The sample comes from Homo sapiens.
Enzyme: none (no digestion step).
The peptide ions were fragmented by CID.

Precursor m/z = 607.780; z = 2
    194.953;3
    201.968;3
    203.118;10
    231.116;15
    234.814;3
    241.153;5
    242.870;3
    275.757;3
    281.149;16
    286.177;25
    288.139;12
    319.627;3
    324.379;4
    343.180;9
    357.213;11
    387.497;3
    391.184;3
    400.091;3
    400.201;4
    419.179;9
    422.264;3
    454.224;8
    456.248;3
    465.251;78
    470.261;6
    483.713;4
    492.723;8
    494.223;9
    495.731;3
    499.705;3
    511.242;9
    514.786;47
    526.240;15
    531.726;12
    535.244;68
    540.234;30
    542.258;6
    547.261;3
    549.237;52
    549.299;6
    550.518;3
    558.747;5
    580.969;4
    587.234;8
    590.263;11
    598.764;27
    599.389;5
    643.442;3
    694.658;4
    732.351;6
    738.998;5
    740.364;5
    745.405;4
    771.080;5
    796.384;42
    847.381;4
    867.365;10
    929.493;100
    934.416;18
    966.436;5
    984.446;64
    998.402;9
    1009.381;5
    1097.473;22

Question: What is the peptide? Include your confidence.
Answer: MVGMGQKDSYV
ID confidence: 0.99
Runners-up: none in contention

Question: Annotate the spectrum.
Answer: y9 = 984.446, b10++ = 549.237, y7 = 796.384, b10-H2O++ = 540.234, b10 = 1097.473, b9 = 934.416, y2 = 281.149, b2 = 231.116, b3 = 288.139, a2 = 203.118, b4 = 419.179, int. KDSY = 494.223, b6-NH3 = 587.234, y9++ = 492.723, b7 = 732.351, y10++ = 542.258, y9-H2O = 966.436, y9-H2O++ = 483.713, b8 = 847.381, a4 = 391.184

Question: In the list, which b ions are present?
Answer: b2, b3, b4, b7, b8, b9 and b10.

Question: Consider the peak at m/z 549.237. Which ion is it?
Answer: Identity of m/z 549.237: b10++ - the first 10 residues (MVGMGQKDSY), charge 2+.

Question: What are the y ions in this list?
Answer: y2, y7, y9 and y10.